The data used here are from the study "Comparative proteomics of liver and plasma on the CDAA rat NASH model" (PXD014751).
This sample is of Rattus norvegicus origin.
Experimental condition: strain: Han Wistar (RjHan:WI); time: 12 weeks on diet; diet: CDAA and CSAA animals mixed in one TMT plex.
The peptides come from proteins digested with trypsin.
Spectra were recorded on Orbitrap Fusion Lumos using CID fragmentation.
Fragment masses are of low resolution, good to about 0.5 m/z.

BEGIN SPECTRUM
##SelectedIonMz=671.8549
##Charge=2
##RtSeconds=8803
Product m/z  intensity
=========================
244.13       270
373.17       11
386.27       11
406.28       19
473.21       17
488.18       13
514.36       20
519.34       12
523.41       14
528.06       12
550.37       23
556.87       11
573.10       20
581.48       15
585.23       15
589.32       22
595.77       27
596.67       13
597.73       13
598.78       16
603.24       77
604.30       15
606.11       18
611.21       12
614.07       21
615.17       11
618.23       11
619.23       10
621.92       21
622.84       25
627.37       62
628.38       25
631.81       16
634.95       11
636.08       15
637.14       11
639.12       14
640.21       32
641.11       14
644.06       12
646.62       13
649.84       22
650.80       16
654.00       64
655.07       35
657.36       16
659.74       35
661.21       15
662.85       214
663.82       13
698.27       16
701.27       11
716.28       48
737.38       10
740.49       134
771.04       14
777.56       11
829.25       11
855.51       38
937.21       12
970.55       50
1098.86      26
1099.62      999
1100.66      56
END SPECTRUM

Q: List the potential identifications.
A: (+229.16)-GVQIIDDEPQ (firm)

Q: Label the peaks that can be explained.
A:
  244.13 y2+
  603.24 y5+
  716.28 y6+
  627.37 b4+
  740.49 b5+
  855.51 b6+
  970.55 b7+
  1099.62 b8+
  662.85 parent-H2O++
  604.30 y5+ isotope
  628.38 b4+ isotope
  1100.66 b8+ isotope